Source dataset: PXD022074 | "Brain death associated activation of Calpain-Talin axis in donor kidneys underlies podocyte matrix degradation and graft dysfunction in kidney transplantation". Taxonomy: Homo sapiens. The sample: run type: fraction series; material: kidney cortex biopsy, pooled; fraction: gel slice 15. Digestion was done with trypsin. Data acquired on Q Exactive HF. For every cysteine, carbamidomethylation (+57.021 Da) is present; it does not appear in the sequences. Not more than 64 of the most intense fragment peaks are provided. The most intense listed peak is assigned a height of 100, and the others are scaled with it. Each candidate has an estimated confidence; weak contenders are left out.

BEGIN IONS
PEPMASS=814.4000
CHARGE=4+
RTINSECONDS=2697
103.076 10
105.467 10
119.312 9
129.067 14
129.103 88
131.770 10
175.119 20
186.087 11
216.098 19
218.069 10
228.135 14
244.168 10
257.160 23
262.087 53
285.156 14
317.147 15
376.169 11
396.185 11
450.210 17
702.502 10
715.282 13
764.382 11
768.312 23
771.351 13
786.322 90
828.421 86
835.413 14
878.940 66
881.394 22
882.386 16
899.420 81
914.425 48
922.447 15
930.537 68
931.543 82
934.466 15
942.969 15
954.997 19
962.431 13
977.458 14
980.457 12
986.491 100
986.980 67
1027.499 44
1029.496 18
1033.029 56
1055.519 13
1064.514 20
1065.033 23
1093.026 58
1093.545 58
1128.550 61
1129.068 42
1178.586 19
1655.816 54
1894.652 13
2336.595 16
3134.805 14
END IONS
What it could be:
1. QVADEGDALVAGGVSQ(+0.98)TPSYLSCKSETEVKK: about even, 40%
2. QVADEGDALVAGGVSQTPSYLSCKSETEVKK with an M+1 precursor: less likely, 25%
Either deamidation, or the instrument picked a heavier isotope.
Peaks accounted for (best match): 129.067 [internal AG], 129.103 [y1-H2O+], 186.087 [internal AGG], 228.135 [b2+], 285.156 [internal VAGG], 396.185 [b4-H2O+], 715.282 [b7+], 768.312 [b8-H2O+], 786.322 [b8+], 828.421 [y14++], 878.940 [y15++], 881.394 [b9-H2O+], 882.386 [b9-NH3+], 899.420 [b9+], 930.537 [y8-H2O+], 934.466 [y16-H2O++], 980.457 [b10-H2O+], 986.980 [y17++], 1027.499 [y18-H2O++], 1065.033 [y19++], 1093.545 [y20++], 1129.068 [y21++], 1178.586 [y22++], 1655.816 [y14+]